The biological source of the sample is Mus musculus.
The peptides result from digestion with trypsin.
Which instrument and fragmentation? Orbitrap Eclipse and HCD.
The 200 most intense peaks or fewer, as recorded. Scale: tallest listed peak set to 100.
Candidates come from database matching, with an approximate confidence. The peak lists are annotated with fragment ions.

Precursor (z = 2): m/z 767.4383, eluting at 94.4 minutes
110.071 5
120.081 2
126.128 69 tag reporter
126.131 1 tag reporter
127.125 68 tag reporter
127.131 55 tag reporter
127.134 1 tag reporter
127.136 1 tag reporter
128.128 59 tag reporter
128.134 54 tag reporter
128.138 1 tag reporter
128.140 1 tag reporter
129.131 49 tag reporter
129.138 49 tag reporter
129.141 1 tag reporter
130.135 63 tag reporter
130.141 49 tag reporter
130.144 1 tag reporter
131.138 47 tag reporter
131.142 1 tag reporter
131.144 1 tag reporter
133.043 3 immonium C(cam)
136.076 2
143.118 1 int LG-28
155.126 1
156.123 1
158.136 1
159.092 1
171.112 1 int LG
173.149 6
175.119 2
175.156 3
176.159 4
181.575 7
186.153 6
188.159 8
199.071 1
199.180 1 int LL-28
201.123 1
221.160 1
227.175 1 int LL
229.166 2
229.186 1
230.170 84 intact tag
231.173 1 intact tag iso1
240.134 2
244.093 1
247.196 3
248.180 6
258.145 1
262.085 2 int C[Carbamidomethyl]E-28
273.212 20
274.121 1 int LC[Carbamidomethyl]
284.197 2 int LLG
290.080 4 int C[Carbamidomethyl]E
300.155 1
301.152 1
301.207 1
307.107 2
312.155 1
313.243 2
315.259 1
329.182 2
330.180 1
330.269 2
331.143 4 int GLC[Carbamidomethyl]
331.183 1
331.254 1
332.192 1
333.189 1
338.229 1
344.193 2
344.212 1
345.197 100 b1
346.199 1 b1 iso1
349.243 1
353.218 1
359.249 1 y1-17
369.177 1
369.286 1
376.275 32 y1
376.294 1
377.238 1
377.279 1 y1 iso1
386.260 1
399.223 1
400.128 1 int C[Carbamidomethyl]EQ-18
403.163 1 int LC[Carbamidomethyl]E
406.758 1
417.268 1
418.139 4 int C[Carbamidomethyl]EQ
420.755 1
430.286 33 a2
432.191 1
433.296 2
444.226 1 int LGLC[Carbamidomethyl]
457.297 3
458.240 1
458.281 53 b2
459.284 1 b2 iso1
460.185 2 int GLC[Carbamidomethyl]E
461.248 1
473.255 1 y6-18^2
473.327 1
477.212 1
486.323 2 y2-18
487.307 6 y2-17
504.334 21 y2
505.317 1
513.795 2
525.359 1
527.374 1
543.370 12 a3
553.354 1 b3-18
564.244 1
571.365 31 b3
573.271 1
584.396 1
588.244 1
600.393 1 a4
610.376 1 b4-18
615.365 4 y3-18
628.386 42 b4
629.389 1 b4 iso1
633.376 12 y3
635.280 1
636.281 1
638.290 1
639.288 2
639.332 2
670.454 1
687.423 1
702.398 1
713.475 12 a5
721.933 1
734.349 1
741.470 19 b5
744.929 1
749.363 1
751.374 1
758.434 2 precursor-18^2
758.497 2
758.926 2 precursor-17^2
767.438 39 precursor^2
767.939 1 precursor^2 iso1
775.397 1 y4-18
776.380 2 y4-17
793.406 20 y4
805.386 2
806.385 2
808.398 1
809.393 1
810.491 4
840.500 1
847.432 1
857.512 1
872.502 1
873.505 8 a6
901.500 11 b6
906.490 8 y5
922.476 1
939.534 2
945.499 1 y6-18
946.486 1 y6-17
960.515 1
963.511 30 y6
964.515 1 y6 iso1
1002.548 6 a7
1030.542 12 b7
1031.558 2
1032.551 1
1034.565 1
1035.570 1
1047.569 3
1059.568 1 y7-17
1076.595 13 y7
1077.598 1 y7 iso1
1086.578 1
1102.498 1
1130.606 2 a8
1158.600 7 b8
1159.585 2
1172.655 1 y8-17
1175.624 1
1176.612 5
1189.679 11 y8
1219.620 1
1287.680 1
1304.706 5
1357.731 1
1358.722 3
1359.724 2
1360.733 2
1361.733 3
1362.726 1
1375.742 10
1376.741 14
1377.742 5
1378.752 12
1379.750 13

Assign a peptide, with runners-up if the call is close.
[TMT6plex]-DLLGLC[Carbamidomethyl]EQK[TMT6plex] (prob. 99%)

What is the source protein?
Exportin-1 (Xpo1, Q6P5F9), residues 523 to 531.

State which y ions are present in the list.
y1, y2, y3, y4, y5, y6, y7 and y8.

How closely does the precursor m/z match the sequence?
Calculated m/z 767.4392 implies an error of -1.1 ppm.

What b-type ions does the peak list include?
b1, b2, b3, b4, b5, b6, b7 and b8.